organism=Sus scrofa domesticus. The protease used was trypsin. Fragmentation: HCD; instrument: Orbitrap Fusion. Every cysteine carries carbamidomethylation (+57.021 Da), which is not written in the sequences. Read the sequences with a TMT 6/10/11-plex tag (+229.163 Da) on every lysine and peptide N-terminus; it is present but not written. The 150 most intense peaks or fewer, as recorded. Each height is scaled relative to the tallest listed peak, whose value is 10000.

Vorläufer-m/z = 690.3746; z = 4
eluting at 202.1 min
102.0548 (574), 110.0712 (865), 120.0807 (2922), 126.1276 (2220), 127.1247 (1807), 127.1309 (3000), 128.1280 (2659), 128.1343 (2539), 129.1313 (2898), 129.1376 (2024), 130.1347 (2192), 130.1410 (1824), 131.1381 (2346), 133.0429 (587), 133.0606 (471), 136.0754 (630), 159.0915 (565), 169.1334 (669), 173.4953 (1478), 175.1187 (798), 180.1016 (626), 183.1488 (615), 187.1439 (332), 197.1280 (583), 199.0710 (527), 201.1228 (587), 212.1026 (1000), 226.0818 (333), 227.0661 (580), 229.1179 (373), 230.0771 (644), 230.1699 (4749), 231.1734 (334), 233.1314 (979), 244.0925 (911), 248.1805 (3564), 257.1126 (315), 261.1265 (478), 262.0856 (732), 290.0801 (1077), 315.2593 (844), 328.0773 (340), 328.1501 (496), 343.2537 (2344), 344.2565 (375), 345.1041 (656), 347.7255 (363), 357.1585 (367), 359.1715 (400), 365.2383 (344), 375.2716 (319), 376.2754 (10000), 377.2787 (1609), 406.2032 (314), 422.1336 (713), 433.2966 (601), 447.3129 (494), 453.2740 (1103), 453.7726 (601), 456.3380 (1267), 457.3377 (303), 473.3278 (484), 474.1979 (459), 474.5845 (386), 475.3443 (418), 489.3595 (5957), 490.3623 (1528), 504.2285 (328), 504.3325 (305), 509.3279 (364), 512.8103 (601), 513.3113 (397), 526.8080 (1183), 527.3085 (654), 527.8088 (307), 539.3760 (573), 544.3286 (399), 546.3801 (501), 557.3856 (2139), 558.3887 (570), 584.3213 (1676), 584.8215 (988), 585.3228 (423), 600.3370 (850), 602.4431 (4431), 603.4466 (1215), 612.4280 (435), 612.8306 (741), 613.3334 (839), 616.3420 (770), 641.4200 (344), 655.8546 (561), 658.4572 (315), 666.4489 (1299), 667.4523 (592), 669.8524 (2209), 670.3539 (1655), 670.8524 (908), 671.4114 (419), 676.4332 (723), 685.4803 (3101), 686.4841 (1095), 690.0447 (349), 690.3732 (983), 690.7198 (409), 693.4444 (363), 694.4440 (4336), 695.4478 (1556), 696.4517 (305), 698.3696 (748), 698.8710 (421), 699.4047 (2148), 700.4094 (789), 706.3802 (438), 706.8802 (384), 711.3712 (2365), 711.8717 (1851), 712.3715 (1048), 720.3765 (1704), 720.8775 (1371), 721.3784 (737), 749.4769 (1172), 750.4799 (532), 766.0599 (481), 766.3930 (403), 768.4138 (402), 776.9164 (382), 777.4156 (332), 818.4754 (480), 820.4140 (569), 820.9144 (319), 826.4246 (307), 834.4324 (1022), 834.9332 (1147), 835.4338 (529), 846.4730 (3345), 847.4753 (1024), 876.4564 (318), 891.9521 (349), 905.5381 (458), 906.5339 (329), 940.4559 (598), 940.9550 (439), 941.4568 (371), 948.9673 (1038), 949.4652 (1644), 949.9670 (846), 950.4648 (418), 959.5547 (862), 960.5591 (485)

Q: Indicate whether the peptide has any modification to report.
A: Yes (deamidation on N8 and oxidation on M17).

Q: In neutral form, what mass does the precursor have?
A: By the relation M = (m/z − 1.00728) × 4, M is 2757.469 Da.

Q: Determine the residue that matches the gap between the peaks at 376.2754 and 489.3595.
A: Subtraction gives 113.0841, which matches the residue mass of leucine or isoleucine (L/I) (113.0841).

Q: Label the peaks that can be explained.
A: 110.0712 = H immonium | 120.0807 = F immonium | 126.1276 = reporter ion | 127.1247 = reporter ion | 127.1309 = reporter ion | 128.1280 = reporter ion | 128.1343 = reporter ion | 129.1313 = reporter ion | 129.1376 = reporter ion | 130.1347 = reporter ion | 130.1410 = reporter ion | 131.1381 = reporter ion | 201.1228 = internal-LD-CO | 212.1026 = internal-PN | 229.1179 = internal-LD | 230.0771 = internal-DN | 230.1699 = tag ion | 231.1734 = tag ion iso1 | 233.1314 = internal-IM(+15.99)-CO | 261.1265 = internal-IM(+15.99) | 315.2593 = a1 | 343.2537 = b1 | 344.2565 = b1 iso1 | 345.1041 = internal-DND | 347.7255 = b4(2+) | 359.1715 = internal-PNF | 376.2754 = y1 | 377.2787 = y1 iso1 | 453.2740 = b6(2+) | 453.7726 = b6(2+) iso1 | 456.3380 = b2 | 457.3377 = b2 iso1 | 474.1979 = internal-PNFN(+0.98) | 489.3595 = y2 | 490.3623 = y2 iso1 | 526.8080 = b7(2+) | 527.3085 = b7(2+) iso1 | 527.8088 = b7(2+) iso2 | 539.3760 = b3-H2O | 557.3856 = b3 | 558.3887 = b3 iso1 | 584.3213 = b8(2+) | 584.8215 = b8(2+) iso1 | 585.3228 = b8(2+) iso2 | 602.4431 = y3 | 603.4466 = y3 iso1 | 612.8306 = b9(2+) | 613.3334 = b9(2+) iso1 | 666.4489 = a4 | 667.4523 = a4 iso1 | 669.8524 = b10(2+) | 670.3539 = b10(2+) iso1 | 670.8524 = b10(2+) iso2 | 676.4332 = b4-H2O | 685.4803 = y4-CH4SO | 686.4841 = y4-CH4SO iso1 | 690.3732 = p(4+) | 694.4440 = b4 | 695.4478 = b4 iso1 | 696.4517 = b4 iso2 | 711.3712 = b11-H2O(2+) | 711.8717 = b11-H2O(2+) iso1 | 712.3715 = b11-H2O(2+) iso2 | 720.3765 = b11(2+) | 720.8775 = b11(2+) iso1 | 721.3784 = b11(2+) iso2 | 749.4769 = y4 | 750.4799 = y4 iso1 | 776.9164 = b12(2+) | 777.4156 = b12(2+) iso1 | 834.4324 = b13(2+) | 834.9332 = b13(2+) iso1 | 835.4338 = b13(2+) iso2 | 905.5381 = b6 | 906.5339 = b6 iso1 | 940.4559 = b15-NH3(2+) | 940.9550 = b15-NH3(2+) iso1 | 941.4568 = b15-NH3(2+) iso2 | 948.9673 = b15(2+) | 949.4652 = b15(2+) iso1 | 949.9670 = b15(2+) iso2 | 950.4648 = b15(2+) iso3

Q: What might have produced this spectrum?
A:
1. IITHPNFN(+0.98)GNTLDNDIM(+15.99)LIK (confidence 98%)

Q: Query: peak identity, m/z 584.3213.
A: That's b8(2+) at m/z 584.3213, in other words the first 8 residues (IITHPNFN), charge 2+.

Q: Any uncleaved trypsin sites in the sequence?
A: None.

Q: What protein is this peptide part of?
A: Trypsin (P00761), residues 78 to 97 (other genes whose proteins hold it: 2).

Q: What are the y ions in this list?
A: y1, y2, y3 and y4.